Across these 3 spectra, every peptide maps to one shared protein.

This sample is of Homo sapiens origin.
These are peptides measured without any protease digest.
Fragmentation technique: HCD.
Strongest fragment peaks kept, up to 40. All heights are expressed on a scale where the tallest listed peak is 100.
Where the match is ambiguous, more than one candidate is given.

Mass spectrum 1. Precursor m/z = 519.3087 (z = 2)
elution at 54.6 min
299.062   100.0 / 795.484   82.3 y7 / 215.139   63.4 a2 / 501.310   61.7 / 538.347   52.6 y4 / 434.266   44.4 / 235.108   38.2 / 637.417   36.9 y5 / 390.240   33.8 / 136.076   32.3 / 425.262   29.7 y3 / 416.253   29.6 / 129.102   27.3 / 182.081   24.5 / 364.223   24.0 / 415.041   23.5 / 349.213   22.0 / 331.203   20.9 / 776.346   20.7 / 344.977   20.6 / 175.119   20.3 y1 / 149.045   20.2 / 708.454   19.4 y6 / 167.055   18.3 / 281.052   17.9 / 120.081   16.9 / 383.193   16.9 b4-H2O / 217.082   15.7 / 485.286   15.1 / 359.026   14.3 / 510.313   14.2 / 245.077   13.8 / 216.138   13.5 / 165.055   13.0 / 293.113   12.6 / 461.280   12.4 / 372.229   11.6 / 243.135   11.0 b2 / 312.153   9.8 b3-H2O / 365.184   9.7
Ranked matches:
- ELSAVLIHR (99%)

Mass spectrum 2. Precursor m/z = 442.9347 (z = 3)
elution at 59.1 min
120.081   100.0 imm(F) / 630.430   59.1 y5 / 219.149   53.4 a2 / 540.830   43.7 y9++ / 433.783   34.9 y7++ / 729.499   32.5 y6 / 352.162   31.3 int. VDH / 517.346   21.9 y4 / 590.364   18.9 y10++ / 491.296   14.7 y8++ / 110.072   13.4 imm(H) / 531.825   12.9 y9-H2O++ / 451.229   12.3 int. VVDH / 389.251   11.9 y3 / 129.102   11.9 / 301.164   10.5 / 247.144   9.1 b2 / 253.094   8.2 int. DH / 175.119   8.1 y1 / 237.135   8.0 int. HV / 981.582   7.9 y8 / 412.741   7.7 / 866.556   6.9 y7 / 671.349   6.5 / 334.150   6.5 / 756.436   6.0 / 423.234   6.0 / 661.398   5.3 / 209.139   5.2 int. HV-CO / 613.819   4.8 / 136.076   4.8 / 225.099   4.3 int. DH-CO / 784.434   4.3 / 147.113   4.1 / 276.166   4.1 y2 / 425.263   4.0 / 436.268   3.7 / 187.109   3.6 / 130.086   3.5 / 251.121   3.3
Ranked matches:
- FVVDHVIKITR (99%)

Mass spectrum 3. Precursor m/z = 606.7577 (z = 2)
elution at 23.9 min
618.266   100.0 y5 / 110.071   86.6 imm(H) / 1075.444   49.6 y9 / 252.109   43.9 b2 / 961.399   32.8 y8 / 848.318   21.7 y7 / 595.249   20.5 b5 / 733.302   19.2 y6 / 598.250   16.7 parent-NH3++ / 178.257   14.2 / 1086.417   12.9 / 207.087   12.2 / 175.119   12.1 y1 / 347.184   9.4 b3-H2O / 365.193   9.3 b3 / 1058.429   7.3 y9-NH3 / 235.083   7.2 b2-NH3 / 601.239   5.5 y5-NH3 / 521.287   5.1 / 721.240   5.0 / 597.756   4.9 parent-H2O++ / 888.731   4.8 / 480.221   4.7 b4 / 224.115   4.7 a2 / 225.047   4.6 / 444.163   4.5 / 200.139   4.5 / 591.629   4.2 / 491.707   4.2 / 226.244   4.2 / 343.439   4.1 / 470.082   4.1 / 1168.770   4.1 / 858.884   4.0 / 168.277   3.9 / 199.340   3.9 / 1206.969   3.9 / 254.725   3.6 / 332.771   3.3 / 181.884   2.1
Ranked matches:
- HNIDDPNCER (99%)

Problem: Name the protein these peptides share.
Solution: Ubiquitin carboxyl-terminal hydrolase 48 (USP48, Q86UV5).

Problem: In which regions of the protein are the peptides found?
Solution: HNIDDPNCER (73-82), ELSAVLIHR (337-345), FVVDHVIKITR (811-821).

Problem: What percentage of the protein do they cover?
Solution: Of the 1035 residues in the protein, the peptides cover 30, or 3%.